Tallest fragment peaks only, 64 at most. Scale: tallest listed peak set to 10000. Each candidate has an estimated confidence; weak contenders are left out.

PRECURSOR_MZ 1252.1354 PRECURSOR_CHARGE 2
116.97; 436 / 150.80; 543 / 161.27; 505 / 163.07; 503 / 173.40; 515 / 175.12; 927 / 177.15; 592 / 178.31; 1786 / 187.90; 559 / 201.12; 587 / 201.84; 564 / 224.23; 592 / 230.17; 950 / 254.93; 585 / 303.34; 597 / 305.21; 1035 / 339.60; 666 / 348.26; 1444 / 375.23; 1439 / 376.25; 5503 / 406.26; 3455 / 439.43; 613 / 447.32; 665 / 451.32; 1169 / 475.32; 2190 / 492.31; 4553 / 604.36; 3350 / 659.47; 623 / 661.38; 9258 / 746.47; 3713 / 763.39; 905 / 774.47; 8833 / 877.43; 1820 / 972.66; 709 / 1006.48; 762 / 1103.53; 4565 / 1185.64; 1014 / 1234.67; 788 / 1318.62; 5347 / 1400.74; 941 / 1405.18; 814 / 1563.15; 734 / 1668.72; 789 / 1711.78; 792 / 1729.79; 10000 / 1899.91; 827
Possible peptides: {"(tmtpro)-AVEGIPAQDSQPENTSAELSR": "near certain"}
Chemical formula: C98[13C]7H172N28[15N]2O40 | Mass error: +1.6 ppm | Backbone bonds with an ion: 12 of 20 | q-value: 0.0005 | From protein: TRAF-type zinc finger domain-containing protein 1 (Trafd1, Q3UDK1) | Residues: 400-420 | Taxon: Mus musculus | Observed mass: 2502.256 Da | Order not shown by the fragments: P6-D9, S10-Q11, T15-E18, L19-S20
Fragment ions:
y1: 175.12
internal LS: 201.12
tag ion: 305.21
a1: 348.26
y3: 375.23
b1: 376.25
a2: 447.32
b2: 475.32
b3: 604.36
b4: 661.38
a5: 746.47
y7: 763.39
b5: 774.47
y8: 877.43
y9: 1006.48
y10: 1103.53
b9: 1185.64
y12: 1318.62
b11: 1400.74
y16-H2O: 1711.78
y16: 1729.79
y18: 1899.91

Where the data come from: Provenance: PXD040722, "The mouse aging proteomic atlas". The specimen is from Mus musculus. The sample: strain: C57BL/6J; genotype: wild type; mixed in run: ages 6, 15, 24 and 30 months. Digestion enzyme: trypsin. MS instrument: Orbitrap Fusion Lumos.